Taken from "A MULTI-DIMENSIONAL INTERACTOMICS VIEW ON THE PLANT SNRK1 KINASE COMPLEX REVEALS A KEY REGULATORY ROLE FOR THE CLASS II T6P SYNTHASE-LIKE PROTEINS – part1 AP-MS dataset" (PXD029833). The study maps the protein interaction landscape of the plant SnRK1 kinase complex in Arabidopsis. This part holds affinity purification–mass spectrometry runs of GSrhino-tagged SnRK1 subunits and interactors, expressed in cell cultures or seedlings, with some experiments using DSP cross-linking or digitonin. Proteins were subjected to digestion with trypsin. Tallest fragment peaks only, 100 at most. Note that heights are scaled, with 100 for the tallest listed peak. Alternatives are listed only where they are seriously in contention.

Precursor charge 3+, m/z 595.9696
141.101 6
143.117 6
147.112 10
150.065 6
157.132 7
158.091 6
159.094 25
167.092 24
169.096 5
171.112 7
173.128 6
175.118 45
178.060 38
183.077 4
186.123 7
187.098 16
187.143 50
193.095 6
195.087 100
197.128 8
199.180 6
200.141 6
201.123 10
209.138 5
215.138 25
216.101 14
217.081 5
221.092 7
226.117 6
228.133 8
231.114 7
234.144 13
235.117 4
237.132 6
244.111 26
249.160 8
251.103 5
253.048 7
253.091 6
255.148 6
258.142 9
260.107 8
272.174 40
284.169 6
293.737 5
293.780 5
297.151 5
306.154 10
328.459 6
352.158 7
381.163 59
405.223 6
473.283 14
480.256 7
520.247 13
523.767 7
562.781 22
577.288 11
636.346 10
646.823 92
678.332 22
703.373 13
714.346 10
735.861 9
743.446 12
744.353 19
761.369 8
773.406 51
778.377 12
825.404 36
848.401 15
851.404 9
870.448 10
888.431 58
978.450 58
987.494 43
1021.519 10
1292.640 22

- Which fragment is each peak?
  y1 175.12, y5 473.28, y6 636.35, y7 773.41, y8 888.43, y9 987.49, y10^2 562.78, y12 1292.64, y12^2 646.82, y13^2 703.37, b2 195.09, b3 381.16, y1-NH3 158.09, a2 167.09, internal-PA-CO 141.10, internal-GL-CO 143.12, internal-PA 169.10, internal-GL 171.11, internal-YG-CO 193.10, internal-HV-CO 209.14, internal-YG 221.09, internal-GLG 228.13, internal-HV 237.13, internal-DH 253.09, internal-PAH 306.15, internal-HVD 352.16, internal-PAHV 405.22, internal-PAHVD 520.25, immonium W 159.09

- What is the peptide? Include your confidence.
  GHWIPAHVDHYGLGAR
How sure: 99%

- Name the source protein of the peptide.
  SNF1-related protein kinase catalytic subunit alpha KIN11 (KIN11, P92958), residues 369 to 384; it is shared, with other genes numbering 1.

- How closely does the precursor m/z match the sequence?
  From the calculated m/z, 595.9692, an error of +0.6 ppm follows.

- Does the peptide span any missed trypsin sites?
  It has none.

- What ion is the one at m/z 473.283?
  The annotation at m/z 473.283 is y5, which stands for the last 5 residues (GLGAR), charge 1+.